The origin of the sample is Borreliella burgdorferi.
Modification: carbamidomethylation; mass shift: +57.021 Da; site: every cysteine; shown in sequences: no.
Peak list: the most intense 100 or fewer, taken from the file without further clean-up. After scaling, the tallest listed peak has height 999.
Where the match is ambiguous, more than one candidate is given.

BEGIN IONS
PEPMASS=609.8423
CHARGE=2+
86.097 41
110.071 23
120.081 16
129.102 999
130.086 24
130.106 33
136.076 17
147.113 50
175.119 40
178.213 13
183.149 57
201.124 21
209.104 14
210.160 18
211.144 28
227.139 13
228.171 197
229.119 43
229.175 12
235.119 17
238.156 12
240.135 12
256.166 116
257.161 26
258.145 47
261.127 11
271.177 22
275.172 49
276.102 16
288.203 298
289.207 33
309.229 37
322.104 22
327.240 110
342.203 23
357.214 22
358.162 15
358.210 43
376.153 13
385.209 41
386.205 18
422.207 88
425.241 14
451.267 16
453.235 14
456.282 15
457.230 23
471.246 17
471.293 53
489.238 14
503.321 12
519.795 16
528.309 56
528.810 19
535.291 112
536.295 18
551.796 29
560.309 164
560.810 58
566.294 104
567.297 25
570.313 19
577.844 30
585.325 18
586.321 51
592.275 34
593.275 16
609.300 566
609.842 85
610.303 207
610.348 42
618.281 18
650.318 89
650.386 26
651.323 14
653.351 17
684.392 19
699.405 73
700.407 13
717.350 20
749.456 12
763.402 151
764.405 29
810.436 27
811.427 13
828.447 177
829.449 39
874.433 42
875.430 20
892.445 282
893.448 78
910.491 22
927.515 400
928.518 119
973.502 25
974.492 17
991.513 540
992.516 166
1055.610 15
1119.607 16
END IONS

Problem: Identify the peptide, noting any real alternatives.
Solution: VKVELDLM(+15.99)QK
ID confidence: firm, 99%
Could also be: nothing close

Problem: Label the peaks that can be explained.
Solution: 129.102 -> y1-H2O, 991.513 -> y8, 927.515 -> y8-CH4SO, 892.445 -> y7, 228.171 -> b2, 828.447 -> y7-CH4SO, 992.516 -> y8 iso1, 560.309 -> y9(2+), 763.402 -> y6, 928.518 -> y8-CH4SO iso1, 535.291 -> y4, 327.240 -> b3, 650.318 -> y5, 422.207 -> y3, 609.842 -> precursor(2+), 893.448 -> y7 iso1, 699.405 -> y6-CH4SO, 560.810 -> y9(2+) iso1, 528.309 -> y9-CH4SO(2+), 471.293 -> y4-CH4SO, 586.321 -> y5-CH4SO, 147.113 -> y1, 275.172 -> y2, 258.145 -> y2-NH3, 229.119 -> internal VE, 358.210 -> y3-CH4SO, 874.433 -> y7-H2O, 610.348 -> precursor(2+) iso1, 86.097 -> immonium L/I, 829.449 -> y7-CH4SO iso1, 309.229 -> b3-H2O, 130.106 -> y1-H2O iso1, 577.844 -> precursor-CH4SO(2+), 764.405 -> y6 iso1, 551.796 -> y9-NH3(2+), 211.144 -> b2-NH3, 257.161 -> y2-H2O, 973.502 -> y8-H2O, 130.086 -> y1-NH3, 457.230 -> internal VELD, 342.203 -> internal VEL, 357.214 -> internal KVE, 201.124 -> internal VE-CO, 875.430 -> y7-H2O iso1, 684.392 -> b6, 528.810 -> y9-CH4SO(2+) iso1, 210.160 -> b2-H2O, 536.295 -> y4 iso1, 974.492 -> y8-NH3, 471.246 -> internal ELDL, 276.102 -> internal M(+15.99)Q, 1119.607 -> y9, 1055.610 -> y9-CH4SO, 358.162 -> internal ELD, 456.282 -> b4, 489.238 -> internal LDLM(+15.99), 651.323 -> y5 iso1, 700.407 -> y6-CH4SO iso1, 376.153 -> internal DLM(+15.99), 229.175 -> b2 iso1, 261.127 -> internal LM(+15.99)

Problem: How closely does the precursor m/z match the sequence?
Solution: The theoretical m/z is 609.8418, which gives an error of +0.9 ppm.

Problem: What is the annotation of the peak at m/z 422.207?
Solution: m/z 422.207 is due to y3, that is, the last 3 residues (MQK), charge 1+.